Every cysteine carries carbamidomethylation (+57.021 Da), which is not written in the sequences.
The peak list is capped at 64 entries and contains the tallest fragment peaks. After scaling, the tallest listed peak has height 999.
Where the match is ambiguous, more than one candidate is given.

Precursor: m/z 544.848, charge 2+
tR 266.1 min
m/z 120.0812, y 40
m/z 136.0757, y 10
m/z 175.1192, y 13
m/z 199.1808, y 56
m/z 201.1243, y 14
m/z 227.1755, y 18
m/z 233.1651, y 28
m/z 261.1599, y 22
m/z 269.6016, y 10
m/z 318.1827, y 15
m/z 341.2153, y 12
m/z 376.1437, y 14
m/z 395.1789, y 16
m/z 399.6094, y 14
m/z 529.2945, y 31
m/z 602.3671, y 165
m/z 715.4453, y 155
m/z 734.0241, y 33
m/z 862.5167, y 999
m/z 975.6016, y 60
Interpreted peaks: y1 at 175.1192; y5 at 602.3671; y6 at 715.4453; y7 at 862.5167; y8 at 975.6016; b2 at 227.1755; a2 at 199.1808; LS internal at 201.1243; IF-CO internal at 233.1651; IF internal at 261.1599; Imm-F at 120.0812
Top candidate: LIFLNLLSR, almost certain, 99%
Monoisotopic mass: 1087.6754 Da | Explained intensity: 91% | Backbone bonds with an ion: 5 of 8 | Source protein: Protein SDA1 (BN1205_013440, A0A125YY37) | Location: 402-410 | Species: Toxoplasma gondii | Observed mass: 1087.681 Da | Residues the ladder does not order: N5-S8

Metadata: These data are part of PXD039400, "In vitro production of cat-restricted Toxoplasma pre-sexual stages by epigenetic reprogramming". Organisms in this study: Homo sapiens and Toxoplasma gondii RH. Experimental condition: strain: RH AP2XII-1 mAID / AP2XI-2 mAID; material: infected human foreskin fibroblast cells; genotype: AP2XII-1 and AP2XI-2 conditional double knockdown (auxin-inducible degron); treatment: indole-3-acetic acid (AP2 depletion); time: 48 h; medium: DMEM with 10% fetal bovine serum. Cleavage enzyme: trypsin. Spectra from Q Exactive HF.